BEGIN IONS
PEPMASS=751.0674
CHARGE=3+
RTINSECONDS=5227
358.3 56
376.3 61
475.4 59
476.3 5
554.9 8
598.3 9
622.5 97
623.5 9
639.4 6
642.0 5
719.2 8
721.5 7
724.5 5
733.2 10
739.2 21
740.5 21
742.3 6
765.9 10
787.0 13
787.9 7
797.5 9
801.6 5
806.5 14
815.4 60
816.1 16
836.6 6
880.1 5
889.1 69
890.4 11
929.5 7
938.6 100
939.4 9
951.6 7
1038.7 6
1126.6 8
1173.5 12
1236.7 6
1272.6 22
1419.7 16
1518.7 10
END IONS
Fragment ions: 376.3 [y1 +K[+229.1629]]; 475.4 [y2 +V]; 622.5 [y3 +F]; 721.5 [y4 +V]; 836.6 [y5 +D]; 951.6 [y6 +D]; 1038.7 [y7 +S]; 358.3 [b1 +[+229.1629]-Q]; 639.4 [b4 +PPS]; 740.5 [b5 +T]; 1126.6 [b9]; 765.9 [b13++]; 815.4 [b14++ +V]; 889.1 [b15++ +F]; 598.3 [b10-H2O++]; 642.0 [b11-H2O++]; 806.5 [b14-H2O++]; 880.1 [b15-H2O++]; 929.5 [b16-H2O++]; 890.4 [y15-NH3++ or y15-H2O++]; 938.6 [b7 or b16++]; 623.5 [y3 13C]
Call: [+229.1629]-QPPSTPTSTSSDDVFVK[+229.1629] - 0.99
Chemical formula: C93[13C]8H161N21[15N]2O34; Share of listed intensity explained: 77%; Bonds covered: 11 of 16; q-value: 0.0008; From protein: Histone-lysine N-methyltransferase 2C (KMT2C, Q8NEZ4); Position in protein: 1833-1849; Taxon: Homo sapiens; Neutral mass: 2250.180 Da

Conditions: The sample was sourced from Homo sapiens. Sample details: run type: fraction series; strain: Jurkat; material: cells; health: T-cell acute lymphoblastic leukemia cell line; time: 4 hours; tmt channels: vehicle (DMSO) x3, ALV1 1 µM, ALV2 1 µM; fraction: 23. The enzyme used for digestion was trypsin. Instrument used: Orbitrap Fusion Lumos. Fragmentation used: CID. Fragment masses are of low resolution, good to about 0.5 m/z.